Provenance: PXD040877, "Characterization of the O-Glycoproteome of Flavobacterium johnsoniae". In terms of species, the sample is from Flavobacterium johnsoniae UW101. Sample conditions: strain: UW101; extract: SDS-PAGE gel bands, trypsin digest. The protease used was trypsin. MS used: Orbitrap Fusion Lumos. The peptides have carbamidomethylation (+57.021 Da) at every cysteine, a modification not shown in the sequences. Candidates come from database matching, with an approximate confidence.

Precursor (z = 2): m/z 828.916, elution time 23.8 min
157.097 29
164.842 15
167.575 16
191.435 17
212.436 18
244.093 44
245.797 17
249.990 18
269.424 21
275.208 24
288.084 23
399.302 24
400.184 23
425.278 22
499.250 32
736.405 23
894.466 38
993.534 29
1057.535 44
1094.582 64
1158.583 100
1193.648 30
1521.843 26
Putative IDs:
1. GVENVTYSASM(ox)NLKK [0.99]
Mods: oxidation on M11
Calculated monoisotopic mass: 1655.8189 Da
Bond coverage: 7 of 14
Neutral mass: 1655.817 Da
Stretches of unproven order: G1-V2, E3-N4, S8-A9, S10-L13
Fragment ions:
- 157.097: b2
- 244.093: internal-EN
- 275.208: y2
- 400.184: b4
- 499.250: b5
- 736.405: y6
- 894.466: y8
- 993.534: y9-CH4SO
- 1057.535: y9
- 1094.582: y10-CH4SO
- 1158.583: y10
- 1193.648: y11-CH4SO